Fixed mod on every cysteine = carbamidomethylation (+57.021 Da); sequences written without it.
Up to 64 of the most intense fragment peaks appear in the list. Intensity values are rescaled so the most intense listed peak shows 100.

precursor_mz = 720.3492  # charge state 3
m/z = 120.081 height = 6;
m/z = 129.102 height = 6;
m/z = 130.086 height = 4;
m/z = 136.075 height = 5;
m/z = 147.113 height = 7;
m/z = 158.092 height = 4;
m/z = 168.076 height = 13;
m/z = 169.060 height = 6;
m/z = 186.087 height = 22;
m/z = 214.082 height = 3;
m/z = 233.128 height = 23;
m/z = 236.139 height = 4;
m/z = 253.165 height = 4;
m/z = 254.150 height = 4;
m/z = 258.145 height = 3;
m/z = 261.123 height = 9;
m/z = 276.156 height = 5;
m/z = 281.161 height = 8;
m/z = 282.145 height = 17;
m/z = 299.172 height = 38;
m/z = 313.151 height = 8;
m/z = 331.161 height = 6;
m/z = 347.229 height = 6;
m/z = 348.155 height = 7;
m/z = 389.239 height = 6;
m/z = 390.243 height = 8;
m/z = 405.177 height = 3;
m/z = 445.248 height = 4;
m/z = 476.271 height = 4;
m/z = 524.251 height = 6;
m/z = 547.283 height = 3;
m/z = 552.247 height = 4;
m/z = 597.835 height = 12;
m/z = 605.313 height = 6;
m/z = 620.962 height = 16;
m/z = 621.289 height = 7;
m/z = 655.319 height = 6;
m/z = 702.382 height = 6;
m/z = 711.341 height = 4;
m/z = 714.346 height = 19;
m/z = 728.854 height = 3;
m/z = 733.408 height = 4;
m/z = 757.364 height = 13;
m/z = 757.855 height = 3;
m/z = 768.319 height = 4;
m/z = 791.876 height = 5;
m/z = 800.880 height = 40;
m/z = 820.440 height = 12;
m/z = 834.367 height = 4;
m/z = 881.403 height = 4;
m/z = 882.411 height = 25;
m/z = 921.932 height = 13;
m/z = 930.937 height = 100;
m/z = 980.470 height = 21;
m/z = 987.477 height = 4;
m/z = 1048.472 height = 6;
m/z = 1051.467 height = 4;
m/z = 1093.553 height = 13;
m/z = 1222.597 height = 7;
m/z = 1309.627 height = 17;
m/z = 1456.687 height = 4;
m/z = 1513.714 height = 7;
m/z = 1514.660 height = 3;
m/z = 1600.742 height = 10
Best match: QGIPYSGFSELCSKEESLK - almost certain
Formula: C94H147N23O33S | Error: +0.2 ppm | Explained intensity: 83% | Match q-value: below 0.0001 | Neutral mass: 2158.026 Da | Residues the ladder does not order: Q1-G2, S17-L18
Peak identities: 147.113 = y1, 347.229 = y3, 476.271 = y4, 605.313 = y5, 733.408 = y6, 820.440 = y7, 980.470 = y8, 1093.553 = y9, 547.283 = y9++, 1222.597 = y10, 1309.627 = y11, 655.319 = y11++, 1456.687 = y12, 728.854 = y12++, 1513.714 = y13, 757.364 = y13++, 1600.742 = y14, 800.880 = y14++, 882.411 = y15++, 930.937 = y16++, 620.962 = y16+++, 987.477 = y17++, 186.087 = b2, 299.172 = b3, 129.102 = y1-H2O, 130.086 = y1-NH3, 791.876 = y14-H2O++, 921.932 = y16-H2O++, 168.076 = b2-H2O, 169.060 = b2-NH3, 281.161 = b3-H2O, 282.145 = b3-NH3, 1048.472 = b10-H2O, 158.092 = a2, 714.346 = precursor-H2O+++, 233.128 = internal PY-CO, 258.145 = internal KE, 261.123 = internal PY, 348.155 = internal PYS, 405.177 = internal PYSG, 552.247 = internal PYSGF, 120.081 = imm. F, 136.075 = imm. Y

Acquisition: Sample: Lathyrus oleraceus. Experimental condition: material: chloroplast membrane fraction; extract: sucrose gradient membrane fraction, in-gel tryptic digest. Digested with trypsin. Instrument = Orbitrap Eclipse.